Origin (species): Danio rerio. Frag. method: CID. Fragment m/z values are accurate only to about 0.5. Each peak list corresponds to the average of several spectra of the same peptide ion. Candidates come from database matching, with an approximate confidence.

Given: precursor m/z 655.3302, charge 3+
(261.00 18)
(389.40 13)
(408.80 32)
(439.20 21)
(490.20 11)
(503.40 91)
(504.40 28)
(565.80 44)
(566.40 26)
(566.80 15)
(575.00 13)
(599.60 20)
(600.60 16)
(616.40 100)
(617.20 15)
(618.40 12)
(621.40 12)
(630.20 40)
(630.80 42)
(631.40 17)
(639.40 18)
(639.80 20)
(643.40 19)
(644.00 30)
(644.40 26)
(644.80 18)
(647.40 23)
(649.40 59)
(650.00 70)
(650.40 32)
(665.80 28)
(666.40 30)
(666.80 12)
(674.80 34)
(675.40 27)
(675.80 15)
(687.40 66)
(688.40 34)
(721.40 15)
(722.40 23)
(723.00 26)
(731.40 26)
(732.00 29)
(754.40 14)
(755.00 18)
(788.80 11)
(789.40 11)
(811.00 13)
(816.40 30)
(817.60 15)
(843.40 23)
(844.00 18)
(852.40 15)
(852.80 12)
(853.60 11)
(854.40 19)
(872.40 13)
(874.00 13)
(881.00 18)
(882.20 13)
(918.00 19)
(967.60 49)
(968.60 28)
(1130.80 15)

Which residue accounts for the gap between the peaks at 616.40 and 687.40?
Between the peaks lies a gap of 71.00, matching alanine (A), for which the residue mass is 71.04.

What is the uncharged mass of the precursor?
A neutral mass of 1962.969 Da follows from (m/z − 1.00728) × 3.

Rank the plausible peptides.
ETIIYHDLYEAINQGGK
Chance of being right: 99%

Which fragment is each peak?
616.40,y6
503.40,y5
687.40,y7
649.40,parent-H2O³⁺
565.80,b9-H2O²⁺
688.40,y7 M+1
674.80,b11²⁺
408.80,y8²⁺
816.40,y8
504.40,y5 M+1
731.40,b12²⁺
722.40,b12-H2O²⁺
439.20,b4-H2O
639.80,b10²⁺
854.40,b7-H2O
918.00,y16²⁺
881.00,b15²⁺
261.00,y3
852.40,b14²⁺
817.60,y8 M+1
754.40,y13²⁺
811.00,y14²⁺
575.00,b9²⁺
872.40,b7
389.40,y4
490.20,y9²⁺
788.80,b13²⁺

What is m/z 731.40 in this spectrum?
For m/z 731.40, the assignment is b12²⁺: the first 12 residues (ETIIYHDLYEAI), charge 2+.

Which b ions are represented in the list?
b7, b9, b10, b11, b12, b13, b14 and b15.